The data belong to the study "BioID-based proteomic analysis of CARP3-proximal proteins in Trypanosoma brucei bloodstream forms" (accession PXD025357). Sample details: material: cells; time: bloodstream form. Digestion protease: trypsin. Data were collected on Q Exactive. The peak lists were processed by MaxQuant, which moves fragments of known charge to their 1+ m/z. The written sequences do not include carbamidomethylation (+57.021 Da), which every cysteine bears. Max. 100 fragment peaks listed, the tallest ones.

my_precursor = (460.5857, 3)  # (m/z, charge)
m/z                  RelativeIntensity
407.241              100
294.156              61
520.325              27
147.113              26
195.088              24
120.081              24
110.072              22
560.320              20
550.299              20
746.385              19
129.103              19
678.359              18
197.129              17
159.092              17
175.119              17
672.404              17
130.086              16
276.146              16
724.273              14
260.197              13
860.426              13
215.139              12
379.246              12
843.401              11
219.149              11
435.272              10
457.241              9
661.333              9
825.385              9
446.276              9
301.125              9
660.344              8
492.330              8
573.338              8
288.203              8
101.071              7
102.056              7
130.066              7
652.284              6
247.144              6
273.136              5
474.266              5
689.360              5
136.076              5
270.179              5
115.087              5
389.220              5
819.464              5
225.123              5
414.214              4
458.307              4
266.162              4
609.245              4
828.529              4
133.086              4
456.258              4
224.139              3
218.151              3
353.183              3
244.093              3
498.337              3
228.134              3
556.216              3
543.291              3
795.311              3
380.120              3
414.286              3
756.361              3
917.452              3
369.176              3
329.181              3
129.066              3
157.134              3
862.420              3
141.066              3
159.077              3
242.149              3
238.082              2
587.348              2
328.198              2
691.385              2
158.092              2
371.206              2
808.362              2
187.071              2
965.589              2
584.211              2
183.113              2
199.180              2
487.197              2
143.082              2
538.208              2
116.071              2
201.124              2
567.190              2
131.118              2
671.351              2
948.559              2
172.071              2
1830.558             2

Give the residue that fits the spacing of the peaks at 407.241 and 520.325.
For a gap of 113.084, the match is leucine or isoleucine (L/I), with residue mass 113.084.

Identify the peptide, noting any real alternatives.
HGVLLNGENWLK [99%]

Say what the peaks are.
147.113 = y1, 260.197 = y2, 446.276 = y3, 560.320 = y4, 689.360 = y5, 746.385 = y6, 860.426 = y7, 195.088 = b2, 294.156 = b3, 407.241 = b4, 520.325 = b5, 691.385 = b7, 129.103 = y1-18, 130.086 = y1-17, 543.291 = y4-17, 671.351 = y5-18, 843.401 = y7-17, 276.146 = b3-18, 917.452 = b9-17, 266.162 = a3, 379.246 = a4, 492.330 = a5, 159.077 = int(GE-28), 172.071 = int(NG), 187.071 = int(GE), 228.134 = int(LN), 244.093 = int(EN), 414.214 = int(NWL), 487.197 = int(GENW), 102.056 = Imm-E, 110.072 = Imm-H, 159.092 = Imm-W